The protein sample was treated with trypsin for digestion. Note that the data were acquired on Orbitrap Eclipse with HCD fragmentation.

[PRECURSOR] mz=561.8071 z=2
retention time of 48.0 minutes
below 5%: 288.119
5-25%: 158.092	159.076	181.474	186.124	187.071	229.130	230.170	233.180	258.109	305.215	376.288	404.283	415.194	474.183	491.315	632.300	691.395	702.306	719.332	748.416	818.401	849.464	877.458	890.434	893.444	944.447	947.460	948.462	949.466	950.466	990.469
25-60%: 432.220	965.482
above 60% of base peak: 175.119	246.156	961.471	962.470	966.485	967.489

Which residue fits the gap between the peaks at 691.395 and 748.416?
Taking the difference yields 57.021, in agreement with glycine (G), residue mass 57.021.

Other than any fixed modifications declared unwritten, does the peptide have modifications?
Yes, as follows: a TMTpro tag on the N-terminus.

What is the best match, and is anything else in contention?
[+304.2071]-VSAEGEAR, 99%

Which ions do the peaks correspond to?
158.092 [y1-NH3], 159.076 [int(SA)], 175.119 [y1], 187.071 [int(EG)], 229.130 [y2-NH3], 246.156 [y2], 258.109 [int(AEG)], 288.119 [int(SAE)], 305.215 [cleaved tag], 376.288 [a1], 404.283 [b1], 415.194 [y4-NH3], 432.220 [y4], 491.315 [b2], 632.300 [y6], 691.395 [b4], 702.306 [y7-NH3], 719.332 [y7], 748.416 [b5], 849.464 [a6], 877.458 [b6]

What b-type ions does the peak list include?
b1, b2, b4, b5 and b6.

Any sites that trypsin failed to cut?
None.

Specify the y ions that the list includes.
y1, y2, y4, y6 and y7.